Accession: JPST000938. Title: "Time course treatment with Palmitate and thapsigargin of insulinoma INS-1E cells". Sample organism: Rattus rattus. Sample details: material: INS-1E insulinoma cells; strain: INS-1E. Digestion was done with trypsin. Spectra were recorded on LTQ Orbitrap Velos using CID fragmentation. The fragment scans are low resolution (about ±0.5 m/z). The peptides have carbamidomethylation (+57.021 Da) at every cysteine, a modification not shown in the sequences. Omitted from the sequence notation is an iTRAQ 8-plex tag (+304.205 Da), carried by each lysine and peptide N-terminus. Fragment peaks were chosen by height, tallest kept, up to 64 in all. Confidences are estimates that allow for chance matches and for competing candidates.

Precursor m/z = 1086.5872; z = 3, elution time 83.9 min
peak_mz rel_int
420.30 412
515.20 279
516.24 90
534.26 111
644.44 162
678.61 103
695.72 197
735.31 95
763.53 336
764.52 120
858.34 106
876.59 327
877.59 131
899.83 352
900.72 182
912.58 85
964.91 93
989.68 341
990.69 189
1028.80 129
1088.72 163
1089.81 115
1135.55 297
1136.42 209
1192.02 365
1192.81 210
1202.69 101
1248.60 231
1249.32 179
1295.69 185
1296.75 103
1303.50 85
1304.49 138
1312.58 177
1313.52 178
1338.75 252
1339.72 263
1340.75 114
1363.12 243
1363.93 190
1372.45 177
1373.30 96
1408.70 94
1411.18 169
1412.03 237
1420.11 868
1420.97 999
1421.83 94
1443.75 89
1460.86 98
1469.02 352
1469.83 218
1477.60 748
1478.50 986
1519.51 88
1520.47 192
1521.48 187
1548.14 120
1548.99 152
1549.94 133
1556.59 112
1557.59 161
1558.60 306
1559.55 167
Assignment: DNTQLLVNQLW[Dioxidation]QLPTERVEEAVVAR
Estimated probability: 85%
PTMs: dioxidation on W11
Calculated monoisotopic mass: 3256.7359 Da
Precursor mass error: +1.2 ppm
Matched intensity: 41%
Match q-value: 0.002
Interpreted peaks: 1420.11 (y24++), 420.30 (b1), 1192.02 (y20++), 1469.02 (y13), 989.68 (b6), 763.53 (b4), 876.59 (b5), 1135.55 (y19++), 1363.12 (y23++), 1248.60 (y21++), 1469.83 (y13 13C), 990.69 (b6 13C), 1312.58 (y22++), 1372.45 (b20++), 1088.72 (b7), 644.44 (y6), 877.59 (b5 13C), 1028.80 (y17++ or y9), 764.52 (b4 13C), 1089.81 (b7 13C), 534.26 (b2), 678.61 (y12++), 1202.69 (b8), 735.31 (y13++), 964.91 (y16++), 1303.50 (y22-H2O++)